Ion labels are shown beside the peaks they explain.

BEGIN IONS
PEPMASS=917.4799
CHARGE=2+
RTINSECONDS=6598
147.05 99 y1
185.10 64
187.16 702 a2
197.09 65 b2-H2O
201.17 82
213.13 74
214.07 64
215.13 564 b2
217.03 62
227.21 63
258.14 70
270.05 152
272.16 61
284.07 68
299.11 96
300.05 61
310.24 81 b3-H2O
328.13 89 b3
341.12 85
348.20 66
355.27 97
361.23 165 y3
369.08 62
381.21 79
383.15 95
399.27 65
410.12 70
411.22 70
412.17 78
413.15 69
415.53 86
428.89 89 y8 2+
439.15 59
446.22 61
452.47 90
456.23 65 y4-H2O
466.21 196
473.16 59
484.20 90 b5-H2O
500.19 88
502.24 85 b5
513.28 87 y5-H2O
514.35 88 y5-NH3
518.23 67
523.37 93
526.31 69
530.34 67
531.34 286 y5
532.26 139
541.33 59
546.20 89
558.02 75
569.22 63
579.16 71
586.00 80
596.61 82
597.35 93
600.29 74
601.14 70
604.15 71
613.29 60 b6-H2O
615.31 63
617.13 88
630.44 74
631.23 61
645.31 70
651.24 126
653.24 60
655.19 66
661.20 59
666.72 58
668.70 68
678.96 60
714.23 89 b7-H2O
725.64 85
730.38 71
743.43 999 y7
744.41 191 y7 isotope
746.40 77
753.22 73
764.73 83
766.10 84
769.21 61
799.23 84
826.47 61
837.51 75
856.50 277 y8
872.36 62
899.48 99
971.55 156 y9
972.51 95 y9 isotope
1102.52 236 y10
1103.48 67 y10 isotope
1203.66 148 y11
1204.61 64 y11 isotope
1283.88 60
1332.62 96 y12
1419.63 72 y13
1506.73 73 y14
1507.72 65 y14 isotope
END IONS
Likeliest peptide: TILSSETMDIPDGITIK - confident, 99%
Modified residues: none
Formula: C79H136N18O29S
Calculated mass: 1832.9441 Da
Backbone bonds with an ion: 12 of 16
Neutral mass: 1832.945 Da

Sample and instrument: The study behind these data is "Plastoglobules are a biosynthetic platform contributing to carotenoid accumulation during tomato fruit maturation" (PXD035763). The specimen is from Solanum lycopersicum. The sample: strain: Micro-Tom; material: fruit plastoglobules. Peptides were produced with trypsin as the protease. Tandem mass spectra were obtained on Orbitrap Exploris 480. Expect fragment mass errors of up to 0.5 m/z.